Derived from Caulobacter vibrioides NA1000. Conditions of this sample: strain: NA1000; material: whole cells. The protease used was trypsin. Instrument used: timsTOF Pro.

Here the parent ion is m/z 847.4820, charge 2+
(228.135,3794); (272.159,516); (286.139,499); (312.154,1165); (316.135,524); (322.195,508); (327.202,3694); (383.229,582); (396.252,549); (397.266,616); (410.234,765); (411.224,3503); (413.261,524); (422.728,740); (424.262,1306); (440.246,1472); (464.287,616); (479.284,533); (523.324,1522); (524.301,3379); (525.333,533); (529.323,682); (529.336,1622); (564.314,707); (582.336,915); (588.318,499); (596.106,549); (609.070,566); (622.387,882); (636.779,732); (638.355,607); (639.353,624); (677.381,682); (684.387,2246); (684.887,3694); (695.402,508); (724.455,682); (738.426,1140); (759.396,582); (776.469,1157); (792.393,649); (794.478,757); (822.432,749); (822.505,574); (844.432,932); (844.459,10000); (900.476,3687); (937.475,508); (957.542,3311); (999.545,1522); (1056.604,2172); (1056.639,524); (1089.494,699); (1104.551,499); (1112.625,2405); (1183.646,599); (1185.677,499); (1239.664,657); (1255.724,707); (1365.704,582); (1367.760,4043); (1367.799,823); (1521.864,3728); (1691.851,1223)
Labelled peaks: 529.336 y5 | 844.459 y8 +PMS | 422.728 y8²⁺ | 957.542 y9 +I | 479.284 y9²⁺ | 1056.604 y10 +V | 1367.760 y13 +PDV | 684.387 y13²⁺ | 228.135 b3 +GVA | 327.202 b4 +V | 424.262 b5 +P | 638.355 b7 +DV | 312.154 int(VPD) | 316.135 int(PMS) | 383.229 int(PLTA) | 411.224 int(VPDV) | 684.887 y13²⁺ 13C
Peptide: GVAVPDVVIPMSPLTAK
Conf.: 90%
Not ruled out: none found
Modified residues: none
Formula: C77H132N18O22S
Protein: Pyruvate kinase (CCNA_02130, A0A0H3C915)
Taxon: Caulobacter vibrioides
Observed mass: 1692.949 Da
Another precursor seems to contribute: TAPAVAALVPDLETAVR/2 at m/z 847.48, with 794.478 b9 | 900.476 y8 | 999.545 y9 | 1112.625 y10 | 1521.864 y15